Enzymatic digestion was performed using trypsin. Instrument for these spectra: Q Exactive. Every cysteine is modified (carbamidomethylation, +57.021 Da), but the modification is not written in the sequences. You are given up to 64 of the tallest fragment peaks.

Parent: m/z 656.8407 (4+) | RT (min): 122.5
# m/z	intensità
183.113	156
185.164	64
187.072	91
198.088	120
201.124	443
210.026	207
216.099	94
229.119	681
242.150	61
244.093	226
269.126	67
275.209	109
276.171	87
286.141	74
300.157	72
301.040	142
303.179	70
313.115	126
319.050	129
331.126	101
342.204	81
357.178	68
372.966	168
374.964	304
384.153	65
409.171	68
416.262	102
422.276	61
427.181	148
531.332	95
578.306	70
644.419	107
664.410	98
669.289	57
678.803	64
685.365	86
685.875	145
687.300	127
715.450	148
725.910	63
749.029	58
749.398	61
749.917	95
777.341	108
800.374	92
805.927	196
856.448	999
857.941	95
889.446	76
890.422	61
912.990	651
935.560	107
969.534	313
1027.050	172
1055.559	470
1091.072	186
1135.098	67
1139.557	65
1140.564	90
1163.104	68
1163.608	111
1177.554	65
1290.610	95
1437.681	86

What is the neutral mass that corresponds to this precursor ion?
With 1.00728 as the proton mass, (m/z − 1.00728) × 4 = 2623.334 Da.

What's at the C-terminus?
Lysine, written K.

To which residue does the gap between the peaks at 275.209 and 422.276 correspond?
Delta = 147.067; match: phenylalanine (F) (residue mass 147.068).

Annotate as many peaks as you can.
275.209 y2, 422.276 y3, 664.410 y5, 935.560 y8, 725.910 y12^2+, 805.927 y13^2+, 856.448 y14^2+, 912.990 y15^2+, 969.534 y16^2+, 1027.050 y17^2+, 1055.559 y18^2+, 1091.072 y19^2+, 1163.104 y21^2+, 229.119 b2, 300.157 b3, 357.178 b4, 687.300 b8, 800.374 b9, 669.289 b8-18, 201.124 a2, 187.072 int(DA), 198.088 int(AGS-18), 216.099 int(AGS), 244.093 int(DAG), 276.171 int(FK), 286.141 int(GDL), 331.126 int(DAGS), 342.204 int(DLI), 1163.608 y21^2+ isotope

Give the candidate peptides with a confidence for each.
LDAGSAGDLITCRPFDASLELFKK
Certainty: 99%

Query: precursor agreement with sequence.
Computed m/z 656.8402, giving +0.8 ppm error.

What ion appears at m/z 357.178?
Assignment for m/z 357.178: b4, i.e. the first 4 residues (LDAG), charge 1+.

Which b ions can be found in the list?
b2, b3, b4, b8 and b9.

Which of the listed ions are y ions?
y2, y3, y5, y8, y12, y13, y14, y15, y16, y17, y18, y19 and y21.